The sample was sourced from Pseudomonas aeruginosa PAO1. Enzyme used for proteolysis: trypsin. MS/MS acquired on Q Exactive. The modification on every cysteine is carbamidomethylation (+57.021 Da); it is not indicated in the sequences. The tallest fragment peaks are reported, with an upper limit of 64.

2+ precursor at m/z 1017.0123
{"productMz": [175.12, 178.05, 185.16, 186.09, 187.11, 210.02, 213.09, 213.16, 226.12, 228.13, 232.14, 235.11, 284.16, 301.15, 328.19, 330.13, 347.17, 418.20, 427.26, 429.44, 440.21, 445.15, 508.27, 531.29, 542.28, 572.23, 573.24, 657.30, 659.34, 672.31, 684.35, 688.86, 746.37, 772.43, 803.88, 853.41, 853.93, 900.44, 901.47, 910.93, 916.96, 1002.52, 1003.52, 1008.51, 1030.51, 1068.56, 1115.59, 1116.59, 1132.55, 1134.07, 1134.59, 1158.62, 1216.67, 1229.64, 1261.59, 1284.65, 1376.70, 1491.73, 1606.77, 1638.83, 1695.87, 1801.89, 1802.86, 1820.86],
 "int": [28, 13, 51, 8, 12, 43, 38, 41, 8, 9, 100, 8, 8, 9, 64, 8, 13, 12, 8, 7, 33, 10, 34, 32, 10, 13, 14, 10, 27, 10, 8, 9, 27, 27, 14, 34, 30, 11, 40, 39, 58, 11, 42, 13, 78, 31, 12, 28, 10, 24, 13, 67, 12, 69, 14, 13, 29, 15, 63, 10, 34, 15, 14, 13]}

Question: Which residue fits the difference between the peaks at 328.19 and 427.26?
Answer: The peaks are 99.07 apart, matching valine (V) with residue mass 99.07.

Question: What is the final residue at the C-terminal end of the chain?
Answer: Arginine, R.

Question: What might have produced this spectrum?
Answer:
  VIDVDDFAKEELQLADGR (0.99)

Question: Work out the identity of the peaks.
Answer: 175.12: y_1; 185.16: a_2; 213.16: b_2; 232.14: y_2; 328.19: b_3; 330.13: int(DVD); 347.17: y_3; 418.20: y_4; 427.26: b_4; 445.15: int(DVDD); 531.29: y_5; 542.28: b_5; 657.30: b_6; 659.34: y_6; 688.86: y_12^2; 746.37: y_13^2; 772.43: y_7; 803.88: y_14^2; 853.41: y_15^2; 901.47: y_8; 910.93: y_16^2; 1030.51: y_9; 1132.55: b_10; 1158.62: y_10; 1229.64: y_11; 1261.59: b_11; 1376.70: y_12; 1491.73: y_13; 1606.77: y_14; 1801.89: b_16; 1802.86: y_16-H2O; 1820.86: y_16

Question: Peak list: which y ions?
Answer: y1, y2, y3, y4, y5, y6, y7, y8, y9, y10, y11, y12, y13, y14, y15 and y16.

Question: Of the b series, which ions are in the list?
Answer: b2, b3, b4, b5, b6, b10, b11 and b16.